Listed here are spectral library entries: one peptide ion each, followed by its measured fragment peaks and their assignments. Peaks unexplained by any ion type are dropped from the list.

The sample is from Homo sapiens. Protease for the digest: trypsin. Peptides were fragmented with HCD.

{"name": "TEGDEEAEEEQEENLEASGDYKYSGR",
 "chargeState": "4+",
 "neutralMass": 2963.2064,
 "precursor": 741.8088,
 "peaks": [[102.0548, 999, "imm E"], [203.1011, 210, "a2+"], [231.0959, 237, "b2+"], [482.2317, 181, "y4+"], [552.2571, 209, "y10++"], [616.7743, 326, "y11++"], [661.2306, 158, "b6+"], [673.3221, 184, "y12++"], [730.3361, 254, "y13++"], [732.2554, 151, "b7+"], [773.3839, 168, "y6+"], [794.8637, 152, "y14++"], [795.3639, 287, "y14++ isotope"], [850.8768, 158, "y15-NH3++"], [859.3809, 287, "y15++"], [861.2942, 190, "b8+"], [914.8989, 175, "y16-NH3++"], [945.4415, 148, "y8+"], [1032.4696, 176, "y9+"], [1103.5088, 219, "y10+"]]}
Estimated confidence: high, 99%

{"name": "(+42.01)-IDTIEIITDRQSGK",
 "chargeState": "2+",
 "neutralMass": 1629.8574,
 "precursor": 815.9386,
 "peaks": [[128.1065, 277, "a1+"], [129.1012, 110, "y1-H2O+"], [147.1125, 137, "y1+"], [187.1430, 113, "int(TI-CO)"], [197.1275, 69, "int(TI-H2O)"], [215.1393, 179, "int(TI)"], [243.1337, 135, "a2+"], [253.1192, 79, "b2-H2O+"], [271.1283, 477, "b2+"], [344.1807, 162, "a3+"], [354.1666, 405, "b3-H2O+"], [372.1758, 999, "b3+"], [457.2631, 80, "a4+"], [467.2491, 262, "b4-H2O+"], [485.2596, 223, "b4+"], [573.8069, 108, "y10++"], [575.3259, 181, "y5+"], [614.3030, 503, "b5+"], [630.3526, 103, "y11++"], [680.8719, 172, "y12++"], [690.3503, 138, "y6+"], [727.3887, 112, "b6+"], [791.4005, 517, "y7+"], [806.9337, 176, "precursor-H2O++"], [807.4357, 241, "precursor-H2O++ isotope"], [904.4864, 726, "y8+"], [1017.5684, 580, "y9+"], [1146.6097, 897, "y10+"], [1259.6831, 250, "y11+"], [1360.7394, 260, "y12+"], [1475.7800, 106, "y13+"]]}
Estimated confidence: high, 99%